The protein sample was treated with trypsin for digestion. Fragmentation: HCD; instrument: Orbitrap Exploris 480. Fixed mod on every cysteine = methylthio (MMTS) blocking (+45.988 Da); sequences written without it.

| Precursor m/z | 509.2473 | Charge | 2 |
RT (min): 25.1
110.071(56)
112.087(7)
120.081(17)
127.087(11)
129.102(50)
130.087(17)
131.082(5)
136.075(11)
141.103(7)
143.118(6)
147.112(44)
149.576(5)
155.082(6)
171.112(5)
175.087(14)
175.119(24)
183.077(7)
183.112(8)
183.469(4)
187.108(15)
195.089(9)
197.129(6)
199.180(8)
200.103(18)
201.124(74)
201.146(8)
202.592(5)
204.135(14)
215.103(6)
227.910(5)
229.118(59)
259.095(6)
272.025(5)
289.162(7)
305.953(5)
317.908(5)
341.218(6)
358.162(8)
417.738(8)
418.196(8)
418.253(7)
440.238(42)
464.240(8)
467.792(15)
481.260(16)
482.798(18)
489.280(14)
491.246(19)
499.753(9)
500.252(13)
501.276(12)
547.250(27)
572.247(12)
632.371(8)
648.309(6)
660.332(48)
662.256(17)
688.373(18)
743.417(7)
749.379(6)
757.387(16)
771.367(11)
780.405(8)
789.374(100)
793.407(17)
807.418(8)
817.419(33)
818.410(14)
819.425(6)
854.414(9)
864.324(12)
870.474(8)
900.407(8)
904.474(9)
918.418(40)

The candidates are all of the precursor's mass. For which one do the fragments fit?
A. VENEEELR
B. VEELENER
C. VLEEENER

Result: B, VEELENER.

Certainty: 99%
Peak identities:
mz,ion
175.119,y1
547.250,y4
660.332,y5
789.374,y6
918.418,y7
229.118,b2
358.162,b3
771.367,y6-H2O
900.407,y7-H2O
201.124,a2
112.087,Imm-R-NH3